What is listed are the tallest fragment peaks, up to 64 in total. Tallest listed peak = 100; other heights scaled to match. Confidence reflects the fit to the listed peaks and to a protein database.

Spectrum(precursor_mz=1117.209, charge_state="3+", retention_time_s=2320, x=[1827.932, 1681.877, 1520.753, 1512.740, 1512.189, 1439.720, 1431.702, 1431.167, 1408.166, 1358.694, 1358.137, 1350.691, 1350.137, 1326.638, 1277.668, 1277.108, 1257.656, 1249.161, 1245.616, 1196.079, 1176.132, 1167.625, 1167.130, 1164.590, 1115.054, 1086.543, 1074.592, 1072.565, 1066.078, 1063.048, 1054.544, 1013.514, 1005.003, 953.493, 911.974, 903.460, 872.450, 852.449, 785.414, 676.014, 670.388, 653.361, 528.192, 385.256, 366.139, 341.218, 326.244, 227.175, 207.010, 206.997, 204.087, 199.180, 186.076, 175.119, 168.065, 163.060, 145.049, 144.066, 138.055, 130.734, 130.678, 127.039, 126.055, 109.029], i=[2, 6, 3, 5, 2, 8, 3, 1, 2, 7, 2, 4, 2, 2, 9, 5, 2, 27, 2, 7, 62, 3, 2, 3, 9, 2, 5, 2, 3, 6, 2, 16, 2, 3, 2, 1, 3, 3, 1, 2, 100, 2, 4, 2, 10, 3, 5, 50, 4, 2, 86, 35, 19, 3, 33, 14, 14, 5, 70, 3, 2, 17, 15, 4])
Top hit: IIVPLNNREN[+1200.4280]ISDPTSPLR as its M+1 isotope [probable]
Mods: an N-glycan of composition HexNAc2Hex4Fuc1 on N10
Theoretical neutral mass: 3347.5978 Da
Matched intensity: 76%
Cleavages seen: 7 of 18
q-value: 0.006
Protein's organism: Homo sapiens
Neutral mass: 3348.605 Da (M+1 peak)
Identified fragments:
y6 670.388
ox HexNAc 204.087
ox HexNAc fragment 138.055
Y1^2 1176.132
b2 227.175
a2 199.180
ox HexNAc-2H2O 168.065
Y1+Fuc^2 1249.161
ox HexNAc-H2O 186.076
ox HexHexNAc 366.139
Y2^2 1277.668
Y4^2 1439.720
Y3^2 1358.694
Y0^2 1074.592
ox HexNAc fragment 144.066
b3 326.244
Y2+Fuc^2 1350.691
ox Hex2HexNAc 528.192
y8 872.450
Y5^2 1520.753
y1 175.119
y16^2 911.974
y3 385.256
y6-NH3 653.361
y7 785.414
y16-NH3^2 903.460

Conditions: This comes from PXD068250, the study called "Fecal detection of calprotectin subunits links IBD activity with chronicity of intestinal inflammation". The material is from Homo sapiens. Proteolysis: trypsin. The instrument was Orbitrap Eclipse, and the fragmentation method was HCD.